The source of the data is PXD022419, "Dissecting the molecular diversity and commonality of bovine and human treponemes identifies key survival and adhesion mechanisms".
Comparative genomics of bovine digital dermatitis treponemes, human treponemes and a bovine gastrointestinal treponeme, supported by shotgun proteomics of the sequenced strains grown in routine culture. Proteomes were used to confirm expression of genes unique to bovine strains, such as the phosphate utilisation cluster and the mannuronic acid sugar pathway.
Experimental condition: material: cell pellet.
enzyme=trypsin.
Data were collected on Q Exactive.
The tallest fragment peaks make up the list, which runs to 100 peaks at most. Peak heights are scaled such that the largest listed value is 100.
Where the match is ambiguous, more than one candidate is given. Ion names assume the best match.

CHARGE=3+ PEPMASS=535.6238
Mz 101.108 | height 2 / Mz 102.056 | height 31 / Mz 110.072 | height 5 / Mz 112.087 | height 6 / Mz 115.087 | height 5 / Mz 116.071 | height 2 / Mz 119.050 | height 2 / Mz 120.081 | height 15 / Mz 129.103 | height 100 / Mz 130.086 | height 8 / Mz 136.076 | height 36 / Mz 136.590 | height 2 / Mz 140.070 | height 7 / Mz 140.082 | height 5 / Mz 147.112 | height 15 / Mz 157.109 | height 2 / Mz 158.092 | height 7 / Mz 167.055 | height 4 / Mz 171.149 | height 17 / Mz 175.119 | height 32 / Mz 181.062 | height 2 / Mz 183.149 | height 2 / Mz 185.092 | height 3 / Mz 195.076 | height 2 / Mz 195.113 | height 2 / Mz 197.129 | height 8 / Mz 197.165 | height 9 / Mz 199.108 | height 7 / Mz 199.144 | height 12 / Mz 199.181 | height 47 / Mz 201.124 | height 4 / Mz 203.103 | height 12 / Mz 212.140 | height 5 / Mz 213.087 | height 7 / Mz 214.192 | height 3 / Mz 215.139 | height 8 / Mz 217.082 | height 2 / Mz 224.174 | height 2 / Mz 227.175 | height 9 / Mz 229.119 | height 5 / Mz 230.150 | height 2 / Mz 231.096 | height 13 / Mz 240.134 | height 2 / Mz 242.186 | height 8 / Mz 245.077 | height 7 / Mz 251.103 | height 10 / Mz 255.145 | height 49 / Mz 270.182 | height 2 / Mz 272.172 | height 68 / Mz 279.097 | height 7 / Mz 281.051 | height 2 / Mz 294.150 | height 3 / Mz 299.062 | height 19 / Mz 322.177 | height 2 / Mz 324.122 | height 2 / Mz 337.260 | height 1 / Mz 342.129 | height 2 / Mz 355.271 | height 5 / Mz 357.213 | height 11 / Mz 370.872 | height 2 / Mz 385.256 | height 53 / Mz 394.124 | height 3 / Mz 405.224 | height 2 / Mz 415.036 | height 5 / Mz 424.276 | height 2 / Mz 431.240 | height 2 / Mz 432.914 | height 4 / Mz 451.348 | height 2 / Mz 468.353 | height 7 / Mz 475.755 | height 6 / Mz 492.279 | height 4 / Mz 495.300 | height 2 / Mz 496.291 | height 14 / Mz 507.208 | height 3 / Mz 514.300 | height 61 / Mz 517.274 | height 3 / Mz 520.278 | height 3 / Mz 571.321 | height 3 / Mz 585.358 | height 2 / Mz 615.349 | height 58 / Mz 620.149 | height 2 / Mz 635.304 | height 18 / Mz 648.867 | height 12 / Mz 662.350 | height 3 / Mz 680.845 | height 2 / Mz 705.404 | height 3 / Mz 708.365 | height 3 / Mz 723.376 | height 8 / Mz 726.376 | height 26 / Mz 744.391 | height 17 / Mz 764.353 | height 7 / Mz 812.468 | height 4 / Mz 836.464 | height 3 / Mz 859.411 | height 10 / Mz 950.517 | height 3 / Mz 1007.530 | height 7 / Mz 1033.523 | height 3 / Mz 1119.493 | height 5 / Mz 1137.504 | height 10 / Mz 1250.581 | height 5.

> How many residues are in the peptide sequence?
13 amino acid residues.

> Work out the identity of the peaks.
101.108 imm. K, 102.056 imm. E, 112.087 imm. R-17, 136.076 imm. Y, 136.590 y(2)(2+), 157.109 y(1)-18, 158.092 y(1)-17, 175.119 y(1), 199.181 a(2), 201.124 int ID-28, 203.103 int ET-28, 213.087 int ET-18, 214.192 int IK-28, 217.082 int DE-28, 227.175 b(2), 229.119 int ID, 231.096 int ET, 242.186 int IK, 245.077 int DE, 251.103 int DY-28, 255.145 y(2)-17, 272.172 y(2), 279.097 int DY, 337.260 b(3)-18, 355.271 b(3), 357.213 int KID, 385.256 y(3), 394.124 int DYD, 431.240 b(7)(2+), 468.353 b(4), 496.291 y(4)-18, 507.208 int IDYD, 514.300 y(4), 520.278 int KIDY, 615.349 y(5), 680.845 y(11)-18(2+), 726.376 y(6)-18, 744.391 y(6), 859.411 y(7), 1119.493 y(9)-18, 1137.504 y(9), 1250.581 y(10)

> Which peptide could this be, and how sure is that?
LIKIDYDETEIPR (99%)

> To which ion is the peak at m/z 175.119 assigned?
It is y(1) at m/z 175.119: the last residue (R), charge 1+.

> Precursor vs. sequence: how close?
The mass error is +2.4 ppm, as the calculated m/z is 535.6225.

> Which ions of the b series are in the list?
b2, b3, b4 and b7.

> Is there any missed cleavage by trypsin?
Cleavage did not occur after K3; the total is 1.